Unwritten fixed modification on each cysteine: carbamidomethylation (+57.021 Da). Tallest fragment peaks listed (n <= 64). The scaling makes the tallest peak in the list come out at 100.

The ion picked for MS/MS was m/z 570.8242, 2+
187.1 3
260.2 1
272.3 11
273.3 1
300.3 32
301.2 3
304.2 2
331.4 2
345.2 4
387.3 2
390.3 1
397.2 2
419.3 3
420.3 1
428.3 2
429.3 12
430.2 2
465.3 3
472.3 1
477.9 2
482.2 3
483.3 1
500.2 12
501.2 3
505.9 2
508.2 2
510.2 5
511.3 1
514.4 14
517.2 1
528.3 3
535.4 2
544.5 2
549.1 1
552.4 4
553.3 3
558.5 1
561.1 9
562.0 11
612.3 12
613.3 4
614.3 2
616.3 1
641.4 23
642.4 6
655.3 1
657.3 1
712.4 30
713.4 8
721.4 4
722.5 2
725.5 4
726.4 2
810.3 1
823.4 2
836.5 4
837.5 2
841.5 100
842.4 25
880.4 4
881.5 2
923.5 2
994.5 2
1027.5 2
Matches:
#1 IWEAPNVIAK	99%
Elemental formula: C54H85N13O14
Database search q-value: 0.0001
Source protein: Novel STAND NTPase 3 domain-containing protein (CGI_10026128, K1QTJ2)
Position in protein: 501-510
Neutral mass: 1139.634 Da
Assigned peaks: 841.5 (y8) | 300.3 (b2) | 712.4 (y7) | 842.4 (y8 M+1) | 641.4 (y6) | 514.4 (y9²⁺) | 500.2 (b4) | 429.3 (b3) | 562.0 (precursor-H2O²⁺) | 272.3 (a2) | 713.4 (y7 M+1) | 642.4 (y6 M+1) | 482.2 (b4-H2O) | 501.2 (b4 M+1) | 823.4 (y8-H2O) | 1027.5 (y9) | 483.3 (b4-H2O M+1)

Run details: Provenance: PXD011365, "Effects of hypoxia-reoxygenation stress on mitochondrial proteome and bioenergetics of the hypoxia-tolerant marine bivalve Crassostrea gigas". The sample originates from Magallana gigas. Sample details: material: gill mitochondria; extract: phosphoprotein-enriched mitochondrial proteins. Enzymatic digestion was performed using trypsin. Fragment m/z values are accurate only to about 0.5.